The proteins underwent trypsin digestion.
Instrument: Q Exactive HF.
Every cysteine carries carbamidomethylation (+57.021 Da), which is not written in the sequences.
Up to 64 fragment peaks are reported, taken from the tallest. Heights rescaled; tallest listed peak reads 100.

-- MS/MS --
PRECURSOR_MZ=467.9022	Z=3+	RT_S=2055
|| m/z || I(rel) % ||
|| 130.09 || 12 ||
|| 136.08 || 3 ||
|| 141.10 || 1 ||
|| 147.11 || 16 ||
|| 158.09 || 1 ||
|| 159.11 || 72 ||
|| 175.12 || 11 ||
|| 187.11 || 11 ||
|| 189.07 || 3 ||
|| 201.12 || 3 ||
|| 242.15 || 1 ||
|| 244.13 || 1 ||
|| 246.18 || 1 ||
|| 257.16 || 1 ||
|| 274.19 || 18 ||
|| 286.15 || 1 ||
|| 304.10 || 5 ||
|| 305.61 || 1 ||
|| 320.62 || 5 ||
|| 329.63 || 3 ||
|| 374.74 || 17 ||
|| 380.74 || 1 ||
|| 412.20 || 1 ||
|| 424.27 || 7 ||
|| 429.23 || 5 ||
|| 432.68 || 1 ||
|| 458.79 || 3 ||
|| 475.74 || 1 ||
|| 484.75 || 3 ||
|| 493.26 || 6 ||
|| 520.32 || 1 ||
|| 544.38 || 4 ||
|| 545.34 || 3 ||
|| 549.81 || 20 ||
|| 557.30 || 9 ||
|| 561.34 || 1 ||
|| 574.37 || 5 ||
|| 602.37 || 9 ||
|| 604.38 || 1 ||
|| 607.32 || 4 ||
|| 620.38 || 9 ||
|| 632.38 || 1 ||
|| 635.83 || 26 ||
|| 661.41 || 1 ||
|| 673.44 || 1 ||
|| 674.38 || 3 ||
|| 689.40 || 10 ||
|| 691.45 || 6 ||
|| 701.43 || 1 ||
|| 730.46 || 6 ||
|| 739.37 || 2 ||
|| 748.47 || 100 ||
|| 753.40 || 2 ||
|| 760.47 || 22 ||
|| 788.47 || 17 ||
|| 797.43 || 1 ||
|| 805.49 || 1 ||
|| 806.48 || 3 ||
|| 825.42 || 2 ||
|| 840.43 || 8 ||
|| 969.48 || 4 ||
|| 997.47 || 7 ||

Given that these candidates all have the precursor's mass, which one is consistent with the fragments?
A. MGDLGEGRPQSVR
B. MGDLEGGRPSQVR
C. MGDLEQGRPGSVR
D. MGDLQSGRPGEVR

The answer is D, MGDLQSGRPGEVR. b and y ions matched in the spectrum: 8 for A, 8 for B, 8 for C and 10 for D.

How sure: 0.99
Peak annotations:
y1-NH3: 158.09
y1: 175.12
b2: 189.07
y2-NH3: 257.16
y2: 274.19
b3: 304.10
y8²⁺: 429.23
y9-NH3²⁺: 484.75
y9²⁺: 493.26
y10²⁺: 549.81
y5: 557.30
y11²⁺: 607.32
y12²⁺: 635.83
y7-NH3: 753.40
y8-NH3: 840.43